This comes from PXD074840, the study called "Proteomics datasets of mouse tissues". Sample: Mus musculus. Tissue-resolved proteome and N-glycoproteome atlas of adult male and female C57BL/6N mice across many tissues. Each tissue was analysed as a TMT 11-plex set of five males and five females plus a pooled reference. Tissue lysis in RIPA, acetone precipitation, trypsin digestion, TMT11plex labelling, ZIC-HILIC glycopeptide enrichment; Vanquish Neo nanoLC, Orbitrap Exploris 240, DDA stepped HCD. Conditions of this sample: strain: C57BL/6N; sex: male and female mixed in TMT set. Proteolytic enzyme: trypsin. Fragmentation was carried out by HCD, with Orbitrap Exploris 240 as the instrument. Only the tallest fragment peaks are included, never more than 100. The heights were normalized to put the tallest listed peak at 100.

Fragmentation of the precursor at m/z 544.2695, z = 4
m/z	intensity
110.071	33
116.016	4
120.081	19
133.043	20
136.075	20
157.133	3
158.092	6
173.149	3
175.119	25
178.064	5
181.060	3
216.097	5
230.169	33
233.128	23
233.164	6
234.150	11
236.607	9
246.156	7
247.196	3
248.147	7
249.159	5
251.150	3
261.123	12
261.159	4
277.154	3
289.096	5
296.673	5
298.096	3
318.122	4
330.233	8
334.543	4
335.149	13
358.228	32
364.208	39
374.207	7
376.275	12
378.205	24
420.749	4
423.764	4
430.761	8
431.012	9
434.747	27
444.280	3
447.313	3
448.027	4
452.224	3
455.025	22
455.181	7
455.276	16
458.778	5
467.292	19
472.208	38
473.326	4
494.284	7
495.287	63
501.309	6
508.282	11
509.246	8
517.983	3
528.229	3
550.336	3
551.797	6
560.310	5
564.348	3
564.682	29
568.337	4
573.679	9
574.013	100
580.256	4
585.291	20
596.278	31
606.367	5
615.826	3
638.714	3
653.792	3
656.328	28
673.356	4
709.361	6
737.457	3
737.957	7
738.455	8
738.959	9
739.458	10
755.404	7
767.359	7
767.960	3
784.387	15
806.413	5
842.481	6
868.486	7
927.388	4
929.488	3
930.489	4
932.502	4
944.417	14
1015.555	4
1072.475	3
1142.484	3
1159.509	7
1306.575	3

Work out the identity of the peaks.
m/z 495.287: b2
m/z 472.208: y3
m/z 110.071: Imm-H
m/z 230.169: tag ion
m/z 358.228: b1
m/z 656.328: y5
m/z 434.747: b5^2+
m/z 175.119: y1
m/z 378.205: b4^2+
m/z 233.128: PY-28 internal
m/z 136.075: Imm-Y
m/z 585.291: y4
m/z 133.043: Imm-C(cam)
m/z 467.292: a2
m/z 120.081: Imm-F
m/z 784.387: y6
m/z 944.417: y7
m/z 335.149: y2
m/z 261.123: PY internal
m/z 508.282: b6^2+
m/z 236.607: y3^2+
m/z 330.233: a1
m/z 868.486: b5
m/z 1159.509: y9
m/z 248.147: b2^2+
m/z 767.359: y6-17
m/z 755.404: b4
m/z 455.181: y3-17
m/z 374.207: PYL internal
m/z 233.164: LF-28 internal
m/z 551.797: b7^2+
m/z 158.092: y1-17
m/z 216.097: SQ internal
m/z 249.159: YL-28 internal
m/z 296.673: b3^2+
m/z 289.096: QC[Carbamidomethyl] internal
m/z 318.122: y2-17
m/z 1015.555: b6
m/z 580.256: y9^2+
m/z 261.159: LF internal
m/z 927.388: y7-17
m/z 615.826: b8^2+
m/z 277.154: YL internal
m/z 564.348: a3
m/z 528.229: y8-17^2+
m/z 653.792: y10^2+
m/z 1072.475: y8
m/z 1142.484: y9-17
m/z 251.150: IH internal
m/z 1306.575: y10
m/z 298.096: HC[Carbamidomethyl] internal

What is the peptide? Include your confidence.
[TMT6plex]-QHPYLFSQC[Carbamidomethyl]QAIHC[Carbamidomethyl]R, 99%
Likely co-fragmented peptide: [TMT6plex]-RK[TMT6plex]EEPPSLRPAPPPISGGGYR [z=5] - y4 452.224, y5 509.246, y6 596.278, y7 709.361, y8 806.413